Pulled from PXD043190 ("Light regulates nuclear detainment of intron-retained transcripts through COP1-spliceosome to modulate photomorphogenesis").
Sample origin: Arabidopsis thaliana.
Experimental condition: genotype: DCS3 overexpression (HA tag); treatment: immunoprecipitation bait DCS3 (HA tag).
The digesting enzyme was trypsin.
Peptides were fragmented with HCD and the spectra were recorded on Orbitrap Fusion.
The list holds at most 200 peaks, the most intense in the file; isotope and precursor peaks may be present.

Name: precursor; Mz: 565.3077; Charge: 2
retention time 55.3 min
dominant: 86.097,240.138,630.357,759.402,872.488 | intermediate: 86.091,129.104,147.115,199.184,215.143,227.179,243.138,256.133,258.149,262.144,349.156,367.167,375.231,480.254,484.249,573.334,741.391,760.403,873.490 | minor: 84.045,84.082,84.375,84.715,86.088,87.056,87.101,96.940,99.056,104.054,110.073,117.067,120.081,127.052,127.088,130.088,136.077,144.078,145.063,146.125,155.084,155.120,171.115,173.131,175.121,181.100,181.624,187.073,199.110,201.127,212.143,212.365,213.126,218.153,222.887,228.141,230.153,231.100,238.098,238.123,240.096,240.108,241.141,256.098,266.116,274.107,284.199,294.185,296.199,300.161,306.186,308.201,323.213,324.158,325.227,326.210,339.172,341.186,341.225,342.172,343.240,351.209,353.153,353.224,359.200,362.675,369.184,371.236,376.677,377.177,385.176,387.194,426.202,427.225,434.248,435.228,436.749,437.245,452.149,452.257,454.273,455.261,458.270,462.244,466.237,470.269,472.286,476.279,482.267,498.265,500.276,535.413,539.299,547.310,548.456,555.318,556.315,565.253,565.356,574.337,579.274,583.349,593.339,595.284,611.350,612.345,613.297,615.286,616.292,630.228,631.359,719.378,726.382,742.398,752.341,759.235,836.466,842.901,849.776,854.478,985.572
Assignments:
147.115 y1 +K
262.144 y2 +D
375.231 y3 +I
476.279 y4 +T
573.334 y5 +P
630.357 y6 +G
759.402 y7 +E
872.488 y8 +L
436.749 y8++
985.572 y9 +I
145.063 b2 +GS
258.149 b3 +I
371.236 b4 +L
500.276 b5 +E
129.104 y1-H2O
130.088 y1-NH3
458.270 y4-H2O
555.318 y5-H2O
612.345 y6-H2O
741.391 y7-H2O
854.478 y8-H2O
127.052 b2-H2O
240.138 b3-H2O
353.224 b4-H2O
482.267 b5-H2O
117.067 a2
230.153 a3
343.240 a4
472.286 a5
556.315 precursor-H2O++
127.088 GP-CO internal
155.084 GP internal
171.115 PT-CO internal
173.131 SI-CO internal
181.100 PT-H2O internal
187.073 EG internal
199.110 PT internal
199.184 IL-CO internal
201.127 SI internal
215.143 TI internal
227.179 IL internal
238.123 GPT-H2O internal
243.138 LE internal
256.133 GPT internal
300.161 LEG internal
385.176 EGPT internal
427.225 PTID internal
84.045 immonium E-H2O
84.082 immonium K-NH3
86.097 immonium L/I
87.101 immonium L/I iso1
241.141 b3-H2O iso1
574.337 y5 iso1
631.359 y6 iso1
742.398 y7-H2O iso1
760.403 y7 iso1
873.490 y8 iso1
Best hit: GSILEGPTIDK 99%
Calculated monoisotopic mass: 1128.6027 Da | Intensity explained: 77% | Cleavages seen: 9 of 10 | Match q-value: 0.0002 | Stretches of unproven order: G1-S2